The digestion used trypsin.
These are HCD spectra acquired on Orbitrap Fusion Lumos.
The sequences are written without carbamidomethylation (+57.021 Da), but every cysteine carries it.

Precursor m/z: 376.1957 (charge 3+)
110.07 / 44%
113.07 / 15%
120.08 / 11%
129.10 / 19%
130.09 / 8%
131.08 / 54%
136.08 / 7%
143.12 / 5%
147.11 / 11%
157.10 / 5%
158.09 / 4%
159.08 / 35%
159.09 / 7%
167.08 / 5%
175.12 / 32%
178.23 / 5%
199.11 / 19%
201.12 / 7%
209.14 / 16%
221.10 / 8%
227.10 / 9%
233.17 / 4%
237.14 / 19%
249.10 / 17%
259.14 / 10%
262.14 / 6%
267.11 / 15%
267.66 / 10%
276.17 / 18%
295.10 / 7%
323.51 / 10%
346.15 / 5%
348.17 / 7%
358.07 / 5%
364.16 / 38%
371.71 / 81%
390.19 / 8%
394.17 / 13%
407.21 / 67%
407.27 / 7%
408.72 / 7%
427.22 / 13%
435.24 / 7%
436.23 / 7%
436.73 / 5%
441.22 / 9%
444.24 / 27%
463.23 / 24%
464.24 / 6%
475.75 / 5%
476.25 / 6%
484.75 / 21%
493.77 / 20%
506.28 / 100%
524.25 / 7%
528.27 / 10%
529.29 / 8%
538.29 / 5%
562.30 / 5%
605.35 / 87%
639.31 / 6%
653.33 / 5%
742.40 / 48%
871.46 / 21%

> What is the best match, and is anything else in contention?
ASPEHVVMTR (99%)

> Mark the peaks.
506.28,y4
605.35,y5
371.71,y6++
407.21,y3
131.08,a2
742.40,y6
110.07,imm(H)
364.16,internal PEH
159.08,b2
175.12,y1
463.23,internal PEHV
871.46,y7
484.75,y8++
237.14,internal HV
199.11,internal PE-CO
276.17,y2
249.10,internal EH-H2O
209.14,internal HV-CO
267.11,internal EH
427.22,y7-H2O++
528.27,y9++
323.51,y8+++
259.14,y2-NH3
227.10,internal PE
390.19,y3-NH3
436.23,y7++
475.75,y8-H2O++
346.15,internal PEH-H2O
562.30,internal PEHVV
158.09,y1-NH3